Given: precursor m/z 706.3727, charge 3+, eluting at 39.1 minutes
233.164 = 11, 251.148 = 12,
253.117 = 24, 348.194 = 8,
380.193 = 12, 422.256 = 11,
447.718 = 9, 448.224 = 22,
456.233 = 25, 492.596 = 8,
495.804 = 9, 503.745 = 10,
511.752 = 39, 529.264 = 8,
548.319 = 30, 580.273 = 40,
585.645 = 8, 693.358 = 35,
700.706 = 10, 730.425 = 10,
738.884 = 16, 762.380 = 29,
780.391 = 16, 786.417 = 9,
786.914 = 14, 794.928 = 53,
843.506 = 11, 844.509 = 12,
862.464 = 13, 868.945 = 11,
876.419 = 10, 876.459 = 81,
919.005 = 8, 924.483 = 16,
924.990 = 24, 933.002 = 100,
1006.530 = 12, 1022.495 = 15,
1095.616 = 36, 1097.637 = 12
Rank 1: IHEAEISNQPLSRLYLFS
Posterior probability: 99%
Molecular formula: C96H149N25O29 | Calculated monoisotopic mass: 2116.0953 Da | Precursor mass error: +0.5 ppm | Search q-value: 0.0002 | Protein: CUB and zona pellucida-like domain-containing protein 1 (Cuzd1, P70412) | Location: 556-573 | Species: Mus musculus | Precursor neutral mass: 2116.096 Da | Residues the ladder does not order: I1-H2, A4-E5, P10-L14
Explained peaks: {"b2": 251.148, "y2": 253.117, "y3-H2O": 348.194, "b3": 380.193, "b8^2+": 447.718, "b9^2+": 511.752, "y4": 529.264, "y9^2+": 548.319, "b5": 580.273, "b6": 693.358, "precursor-NH3^3+": 700.706, "PLSRLY internal": 730.425, "b7-H2O": 762.380, "b7": 780.391, "b14-NH3^2+": 786.417, "b14-NH3^2+ isotope": 786.914, "b14^2+": 794.928, "b8-H2O": 876.419, "b15^2+": 876.459, "b16-NH3^2+": 924.483, "y16-H2O^2+": 924.990, "b16^2+": 933.002, "b17^2+": 1006.530, "b9": 1022.495, "y9": 1095.616}

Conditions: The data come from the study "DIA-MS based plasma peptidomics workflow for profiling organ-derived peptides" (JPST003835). The sample comes from Mus musculus. Sample details: material: pancreas; extract: endogenous peptide extract. No enzymatic digestion preceded the measurement of these peptides. The instrument used was timsTOF HT.